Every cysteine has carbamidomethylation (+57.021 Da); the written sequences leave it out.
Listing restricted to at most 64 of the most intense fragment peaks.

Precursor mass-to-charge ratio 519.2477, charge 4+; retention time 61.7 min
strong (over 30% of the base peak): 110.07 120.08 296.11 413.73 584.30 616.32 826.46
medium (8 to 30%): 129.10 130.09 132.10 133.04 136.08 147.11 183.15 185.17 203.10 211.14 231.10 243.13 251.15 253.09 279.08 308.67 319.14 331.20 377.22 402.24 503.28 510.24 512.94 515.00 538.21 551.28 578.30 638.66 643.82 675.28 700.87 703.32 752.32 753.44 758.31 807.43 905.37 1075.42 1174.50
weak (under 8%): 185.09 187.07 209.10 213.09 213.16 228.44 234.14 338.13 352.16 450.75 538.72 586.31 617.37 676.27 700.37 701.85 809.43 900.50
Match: CYVDHLDGDVFHITAPSK
Probability correct: 0.99
Modified residues: only the fixed ones
Calculated monoisotopic mass: 2072.9626 Da
Share of listed intensity explained: 57%
Backbone bonds with an ion: 15 of 17
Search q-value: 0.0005
Organism: Rattus norvegicus
Measured neutral mass: 2072.962 Da
Cleavage: one end was not made by the enzyme
Fragment ions: 110.07 immonium H, 120.08 immonium F, 129.10 y(1)-H2O, 130.09 y(1)-NH3, 133.04 a(1), 136.08 immonium Y, 147.11 y(1), 185.09 internal PS, 234.14 y(2), 243.13 y(5)-H2O++, 251.15 internal HL, 253.09 internal DH, 296.11 a(2), 331.20 y(3), 338.13 b(5)++, 352.16 internal VDH, 377.22 y(7)++, 402.24 y(4), 450.75 y(8)++, 503.28 y(5), 512.94 y(14)+++, 515.00 prec-NH3++++, 538.21 b(9)++, 551.28 y(15)+++, 584.30 y(16)+++, 586.31 y(11)++, 638.66 y(17)+++, 643.82 y(12)++, 700.37 y(13)++, 700.87 y(13)++ iso1, 753.44 y(7), 900.50 y(8), 1075.42 b(9), 1174.50 b(10)

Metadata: Species of origin: Rattus norvegicus. Decellularized scaffolds trypsin-digested; peptides separated on EASY-nLC 1000 nano-UHPLC, NSI ionization, analysed label-free (4D) on Orbitrap Exploris 480. The sample: material: decellularized polycaprolactone fiber reinforced biotube. Protein cleavage by trypsin. The spectra were recorded with HCD fragmentation.